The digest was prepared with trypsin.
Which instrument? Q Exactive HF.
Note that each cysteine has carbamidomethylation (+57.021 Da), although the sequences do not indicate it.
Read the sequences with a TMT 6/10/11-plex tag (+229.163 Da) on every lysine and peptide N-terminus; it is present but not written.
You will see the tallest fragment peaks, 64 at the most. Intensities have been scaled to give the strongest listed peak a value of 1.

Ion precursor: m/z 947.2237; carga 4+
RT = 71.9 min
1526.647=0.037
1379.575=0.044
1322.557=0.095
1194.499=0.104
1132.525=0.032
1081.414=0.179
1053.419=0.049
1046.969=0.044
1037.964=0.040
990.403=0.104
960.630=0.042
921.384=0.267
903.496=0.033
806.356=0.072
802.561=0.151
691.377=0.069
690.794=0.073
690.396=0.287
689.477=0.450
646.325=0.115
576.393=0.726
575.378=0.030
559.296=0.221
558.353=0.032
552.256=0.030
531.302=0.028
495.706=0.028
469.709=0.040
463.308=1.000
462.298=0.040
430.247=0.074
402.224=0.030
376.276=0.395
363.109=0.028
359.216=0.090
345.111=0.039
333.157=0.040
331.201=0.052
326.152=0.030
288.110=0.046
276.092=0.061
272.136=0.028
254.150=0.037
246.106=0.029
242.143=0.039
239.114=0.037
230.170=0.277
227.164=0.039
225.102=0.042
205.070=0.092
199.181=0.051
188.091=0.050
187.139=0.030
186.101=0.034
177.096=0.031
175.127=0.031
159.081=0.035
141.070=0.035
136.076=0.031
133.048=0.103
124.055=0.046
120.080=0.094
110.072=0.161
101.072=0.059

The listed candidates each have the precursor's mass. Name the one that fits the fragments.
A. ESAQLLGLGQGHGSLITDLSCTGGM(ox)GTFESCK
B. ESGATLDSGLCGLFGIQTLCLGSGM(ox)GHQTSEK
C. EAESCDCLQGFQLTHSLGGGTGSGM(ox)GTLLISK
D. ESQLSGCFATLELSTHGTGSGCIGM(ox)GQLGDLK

The answer is EAESCDCLQGFQLTHSLGGGTGSGM(ox)GTLLISK, option C. Matching b and y ions: 2 for A, 2 for B, 18 for C and 2 for D.

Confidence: 99%
What each peak is:
101.072	imm(Q)
110.072	imm(H)
120.080	imm(F)
230.170	cleaved tag
239.114	int(TH)
333.157	int(QGF)
359.216	b1
376.276	y1
430.247	b2
463.308	y2
531.302	a3
559.296	b3
576.393	y3
646.325	b4
689.477	y4
802.561	y5
806.356	b5
921.384	b6
960.630	y7
1037.964	b16-18^2
1046.969	b16^2
1053.419	a7
1081.414	b7
1194.499	b8
1322.557	b9
1379.575	b10
1526.647	b11